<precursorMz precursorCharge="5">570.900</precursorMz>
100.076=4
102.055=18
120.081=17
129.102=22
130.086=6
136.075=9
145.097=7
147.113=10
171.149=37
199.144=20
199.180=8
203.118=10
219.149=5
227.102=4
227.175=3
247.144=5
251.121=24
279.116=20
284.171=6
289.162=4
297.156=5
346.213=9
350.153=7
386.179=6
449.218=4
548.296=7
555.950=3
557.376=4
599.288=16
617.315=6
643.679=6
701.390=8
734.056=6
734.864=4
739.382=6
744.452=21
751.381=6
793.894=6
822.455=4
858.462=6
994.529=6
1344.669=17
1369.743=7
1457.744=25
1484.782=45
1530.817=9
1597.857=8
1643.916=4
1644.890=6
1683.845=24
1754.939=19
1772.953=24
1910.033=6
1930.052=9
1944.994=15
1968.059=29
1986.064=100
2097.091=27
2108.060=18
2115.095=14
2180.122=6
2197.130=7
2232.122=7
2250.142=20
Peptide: VVFMASTEGGVEIEKVAEETPHLIHK (0.99)
Molecular formula: C127H204N32O40S
Calculated mass: 2849.4633 Da
Explained intensity: 61%
Source protein: Succinate--CoA ligase [ADP-forming] subunit beta (sucC, P0A838)
Neutral mass: 2849.464 Da
Order not fixed by the main ion series: M4-A5, G10-V11, K15-T20, P21-I24
Matched peaks: y1 = 147.11 | y2 = 284.17 | y6 = 744.45 | y12++ = 701.39 | y13 = 1530.82 | y14 = 1643.92 | y14++ = 822.46 | y15 = 1772.95 | y17+++ = 643.68 | y18 = 1986.06 | y19 = 2115.10 | y20+++ = 739.38 | b2 = 199.14 | b3 = 346.21 | b5 = 548.30 | y1-H2O = 129.10 | y1-NH3 = 130.09 | y15-H2O = 1754.94 | y18-H2O = 1968.06 | y19-H2O = 2097.09 | b6-H2O = 617.32 | a2 = 171.15 | int(LI-CO) = 199.18 | int(VF-CO) = 219.15 | int(LI) = 227.18 | int(VF) = 247.14 | int(FM-CO) = 251.12 | int(FM) = 279.12 | int(FMA) = 350.15 | int(VFMA) = 449.22 | Imm-E = 102.06 | Imm-F = 120.08

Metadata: The sample was prepared from Escherichia coli. Enzyme used for proteolysis: trypsin. Instrument for these spectra: Q Exactive Plus. Fragment peaks have been charge-reduced to 1+ wherever their charge could be determined.